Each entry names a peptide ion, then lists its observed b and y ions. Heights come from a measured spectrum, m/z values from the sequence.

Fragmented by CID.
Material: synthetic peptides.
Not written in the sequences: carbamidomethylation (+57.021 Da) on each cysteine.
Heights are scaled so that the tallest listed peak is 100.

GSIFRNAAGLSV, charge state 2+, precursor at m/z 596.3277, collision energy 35
-----
205.12=15.0 (y2)
258.14=2.0 (b3)
318.20=2.0 (y3)
373.70=1.0 (b7^2)
375.22=4.0 (y4)
394.22=3.0 (y8^2)
409.22=3.0 (b8^2)
437.73=5.0 (b9^2)
446.26=6.0 (y5)
467.76=4.0 (y9^2)
494.27=24.0 (b10^2)
517.30=3.0 (y6)
524.30=30.0 (y10^2)
537.79=100.0 (b11^2)
561.31=7.0 (b5)
567.82=11.0 (y11^2)
631.34=3.0 (y7)
675.36=3.0 (b6)
746.39=11.0 (b7)
787.44=3.0 (y8)
817.43=28.0 (b8)
874.45=12.0 (b9)
934.51=1.0 (y9)
987.54=50.0 (b10)
1074.57=3.0 (b11)
-----

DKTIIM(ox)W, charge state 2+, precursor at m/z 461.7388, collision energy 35
-----
205.10=40.0 (y1)
244.13=26.0 (b2)
345.18=4.0 (b3)
352.13=100.0 (y2)
359.69=10.0 (b6^2)
404.23=2.0 (y6^2)
571.34=86.0 (b5)
578.30=4.0 (y4)
679.35=71.0 (y5)
718.38=81.0 (b6)
-----

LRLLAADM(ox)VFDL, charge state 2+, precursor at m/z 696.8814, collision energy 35
-----
247.13=10.0 (y2)
270.19=4.0 (b2)
377.23=61.0 (b7^2)
383.28=4.0 (b3)
394.20=14.0 (y3)
450.75=6.0 (b8^2)
493.27=6.0 (y4)
496.36=30.0 (b4)
500.29=17.0 (b9^2)
567.40=20.0 (b5)
573.82=25.0 (b10^2)
631.33=100.0 (b11^2)
638.43=29.0 (b6)
640.30=17.0 (y5)
753.46=12.0 (b7)
755.33=10.0 (y6)
826.37=7.0 (y7)
897.40=19.0 (y8)
900.50=15.0 (b8)
999.57=56.0 (b9)
1010.49=2.0 (y9)
1123.57=6.0 (y10)
1146.63=37.0 (b10)
1261.66=4.0 (b11)
-----

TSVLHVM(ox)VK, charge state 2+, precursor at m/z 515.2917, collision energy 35
-----
189.09=7.0 (b2)
246.18=4.0 (y2)
288.16=24.0 (b3)
315.18=19.0 (y5^2)
371.72=25.0 (y6^2)
393.22=23.0 (y3)
401.24=11.0 (b4)
421.25=86.0 (y7^2)
464.77=32.0 (y8^2)
492.29=41.0 (y4)
538.30=18.0 (b5)
629.34=100.0 (y5)
637.37=16.0 (b6)
742.43=76.0 (y6)
784.40=7.0 (b7)
841.50=20.0 (y7)
883.47=14.0 (b8)
-----